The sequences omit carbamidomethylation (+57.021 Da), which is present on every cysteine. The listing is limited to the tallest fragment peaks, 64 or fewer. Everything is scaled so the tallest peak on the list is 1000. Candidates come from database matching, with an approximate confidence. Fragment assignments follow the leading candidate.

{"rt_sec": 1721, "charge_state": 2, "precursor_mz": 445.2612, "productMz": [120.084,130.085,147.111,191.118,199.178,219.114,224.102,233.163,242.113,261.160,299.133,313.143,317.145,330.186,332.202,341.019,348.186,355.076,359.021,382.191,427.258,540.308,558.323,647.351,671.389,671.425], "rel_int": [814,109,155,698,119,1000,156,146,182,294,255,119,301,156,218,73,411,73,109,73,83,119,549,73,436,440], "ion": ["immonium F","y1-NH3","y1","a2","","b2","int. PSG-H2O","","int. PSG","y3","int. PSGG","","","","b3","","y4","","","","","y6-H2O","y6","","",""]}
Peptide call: AFILPSGGK
Reliability: probable
Next best: n/a
Modified residues: none; Formula: C42H68N10O11; Monoisotopic mass: 888.5069 Da; Share of listed intensity explained: 69%; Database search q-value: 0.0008; From protein: Corrinoid adenosyltransferase MMAB (Mmab, Q9D273); Organism: Mus musculus; Precursor neutral mass: 888.508 Da

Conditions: The sample derives from Mus musculus. Sample conditions: run type: fraction series; material: cardiac mitochondria; extract: SDS-PAGE in-gel tryptic digest. The peptides result from digestion with trypsin. Instrument | TripleTOF 5600.